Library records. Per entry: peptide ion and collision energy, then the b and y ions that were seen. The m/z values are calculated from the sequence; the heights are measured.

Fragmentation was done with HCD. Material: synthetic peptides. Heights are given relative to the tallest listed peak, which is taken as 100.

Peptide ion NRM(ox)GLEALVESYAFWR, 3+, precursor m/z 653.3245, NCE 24
(136.079 11) = b2++
(175.119 11) = y1
(359.171 5) = b6++
(361.198 20) = y2
(371.687 2) = y5++
(394.690 37) = b7++
(415.203 3) = y6++
(451.232 80) = b8++
(479.725 4) = y7++
(500.766 49) = b9++
(508.267 40) = y3
(529.259 11) = y8++
(565.287 31) = b10++
(579.304 55) = y4
(585.801 2) = y9++
(588.292 6) = b5
(608.803 13) = b11++
(690.335 5) = b12++
(717.335 14) = b6
(725.853 10) = b13++
(742.367 44) = y5
(742.383 44) = y12++
(788.372 48) = b7
(799.388 3) = b14++
(829.399 76) = y6
(901.456 69) = b8
(958.442 100) = y7
(1000.524 17) = b9
(1057.510 35) = y8
(1129.567 4) = b10
(1170.594 3) = y9

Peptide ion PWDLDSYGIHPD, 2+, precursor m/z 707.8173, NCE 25
(134.045 18) = y1
(231.098 100) = y2
(284.139 42) = b2
(368.156 20) = y3
(399.166 40) = b3
(592.772 25) = b10++
(903.384 31) = y8
(1016.468 28) = y9
(1131.495 59) = y10
(1184.537 35) = b10

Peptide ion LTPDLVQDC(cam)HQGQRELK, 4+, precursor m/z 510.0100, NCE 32
(147.113 36) = y1
(215.139 75) = b2
(260.197 22) = y2
(385.861 18) = y9+++
(498.273 20) = y8++
(499.912 5) = y12+++
(537.607 5) = y13+++
(575.949 13) = y14+++
(578.288 49) = y9++
(593.281 4) = b15+++
(608.300 100) = y15+++
(635.802 48) = y10++
(699.831 87) = y11++
(730.421 24) = y6
(749.365 97) = y12++
(805.907 75) = y13++
(858.479 18) = y7
(863.420 98) = y14++

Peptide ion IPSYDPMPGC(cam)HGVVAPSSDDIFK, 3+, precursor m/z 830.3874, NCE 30
(147.113 16) = y1
(204.136 1) = y3++
(211.144 21) = b2
(294.181 36) = y2
(298.176 11) = b3
(407.265 16) = y3
(454.722 6) = y8++
(461.239 5) = b4
(522.292 13) = y4
(576.266 32) = b5
(628.265 8) = b11++
(637.319 3) = y5
(656.776 23) = b12++
(686.349 9) = y13++
(706.310 15) = b13++
(724.351 6) = y6
(755.844 11) = b14++
(791.363 6) = b15++
(794.875 2) = y15++
(804.360 12) = b7
(811.383 9) = y7
(843.401 100) = y16++
(908.436 78) = y8
(908.921 8) = y17++
(957.448 96) = y18++
(958.434 35) = b9
(979.473 52) = y9
(1014.961 19) = y19++
(1041.948 6) = b20++
(1078.542 42) = y10
(1096.493 15) = y20++
(1140.009 23) = y21++
(1177.610 7) = y11
(1188.535 9) = y22++
(1234.631 22) = y12
(1685.795 6) = y16

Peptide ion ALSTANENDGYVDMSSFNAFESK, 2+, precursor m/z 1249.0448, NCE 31
(147.113 11) = y1
(185.128 30) = b2
(234.145 46) = y2
(272.160 15) = b3
(363.187 41) = y3
(444.245 8) = b5
(510.256 66) = y4
(558.288 8) = b6
(581.293 55) = y5
(687.331 10) = b7
(695.336 48) = y6
(842.404 35) = y7
(929.436 49) = y8
(1016.468 74) = y9
(1147.509 50) = y10
(1262.536 100) = y11
(1361.604 69) = y12
(1524.667 21) = y13
(1581.689 40) = y14
(1696.716 17) = y15
(1810.759 21) = y16
(1939.801 10) = y17

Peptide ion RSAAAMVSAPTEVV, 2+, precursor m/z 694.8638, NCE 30
(118.086 3) = y1
(217.155 13) = y2
(344.184 4) = b7++
(346.197 1) = y3
(386.215 1) = b4
(387.700 4) = b8++
(423.219 4) = b9++
(457.252 5) = b5
(471.745 3) = b10++
(522.269 3) = b11++
(544.298 19) = y5
(586.790 4) = b12++
(588.292 13) = b6
(615.335 4) = y6
(636.324 1) = b13++
(687.361 25) = b7
(774.393 16) = b8
(845.430 100) = b9
(1043.530 8) = b11
(1172.573 33) = b12
(1271.641 2) = b13

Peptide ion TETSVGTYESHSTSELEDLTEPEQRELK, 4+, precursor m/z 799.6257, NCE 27
(147.113 2) = y1
(231.098 14) = b2
(260.197 2) = y2
(332.145 3) = b3
(419.177 1) = b4
(450.251 2) = y7++
(514.772 1) = y8++
(518.246 1) = b5
(565.296 1) = y9++
(621.838 1) = y10++
(679.352 1) = y11++
(714.350 1) = y18+++
(743.361 2) = y19+++
(786.375 2) = y20+++
(800.415 100) = y13++
(840.729 1) = y21+++
(874.412 1) = y22+++
(893.419 11) = y23+++
(899.495 4) = y7
(926.442 4) = y24+++
(955.453 4) = y25+++
(958.976 1) = y16++
(989.135 8) = y26+++
(1002.492 2) = y17++
(1028.537 3) = y8
(1071.021 1) = y18++
(1114.537 2) = y19++
(1129.585 2) = y9

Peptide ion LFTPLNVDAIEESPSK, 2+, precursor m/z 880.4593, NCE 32
(147.113 10) = y1
(234.145 8) = y2
(261.160 100) = b2
(331.198 71) = y3
(362.207 29) = b3
(418.230 31) = y4
(547.272 30) = y5
(676.315 42) = y6
(699.859 65) = y13++
(750.383 31) = y14++
(789.399 24) = y7
(860.436 43) = y8
(975.463 96) = y9
(1074.531 40) = y10
(1188.574 92) = y11
(1301.658 31) = y12
(1398.711 85) = y13
(1499.759 14) = y14

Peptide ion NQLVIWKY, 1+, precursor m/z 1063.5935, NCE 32
(243.109 70) = b2
(310.176 17) = y2
(356.193 100) = b3
(455.261 66) = b4
(496.255 12) = y3
(568.345 12) = b5
(609.340 7) = y4
(708.408 3) = y5
(754.425 5) = b6
(821.492 1) = y6
(882.520 1) = b7

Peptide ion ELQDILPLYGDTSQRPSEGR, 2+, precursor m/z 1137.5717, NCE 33
(175.119 7) = y1
(232.140 20) = y2
(243.134 4) = b2
(371.193 5) = b3
(486.219 28) = b4
(545.268 24) = y5
(599.304 21) = b5
(676.813 4) = y12++
(712.388 11) = b6
(781.882 35) = y14++
(829.427 2) = y7
(838.424 16) = y15++
(894.966 100) = y16++
(916.460 2) = y8
(952.479 7) = y17++
(1016.508 6) = y18++
(1017.507 36) = y9
(1073.050 17) = y19++
(1132.534 2) = y10
(1189.556 3) = y11
(1257.636 1) = b11
(1352.619 4) = y12
(1562.756 9) = y14
(1729.875 1) = b15

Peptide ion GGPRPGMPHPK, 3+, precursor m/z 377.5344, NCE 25
(115.050 21) = b2
(147.113 4) = y1
(184.606 3) = b4++
(212.103 1) = b3
(233.132 3) = b5++
(239.642 23) = y4++
(244.166 51) = y2
(261.643 5) = b6++
(305.163 1) = y5++
(327.163 9) = b7++
(368.204 7) = b4
(375.689 2) = b8++
(381.224 6) = y3
(382.200 3) = y7++
(444.219 3) = b9++
(460.250 6) = y8++
(465.257 4) = b5
(478.277 58) = y4
(508.777 100) = y9++
(522.278 42) = b6
(537.287 7) = y10++
(609.318 2) = y5
(653.319 18) = b7
(666.339 4) = y6
(763.392 5) = y7

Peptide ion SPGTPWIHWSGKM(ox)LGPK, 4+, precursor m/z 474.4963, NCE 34
(147.113 96) = y1
(185.092 59) = b2
(242.114 13) = b3
(244.166 55) = y2
(301.187 37) = y3
(343.161 15) = b4
(386.203 17) = y10+++
(414.271 28) = y4
(417.231 18) = y8++
(510.271 30) = y9++
(518.275 100) = y13+++
(551.957 19) = y14+++
(561.307 18) = y5
(578.800 72) = y10++
(635.342 42) = y11++
(728.382 54) = y12++
(746.423 25) = y7
(776.908 62) = y13++
(833.455 66) = y8
(1019.534 30) = y9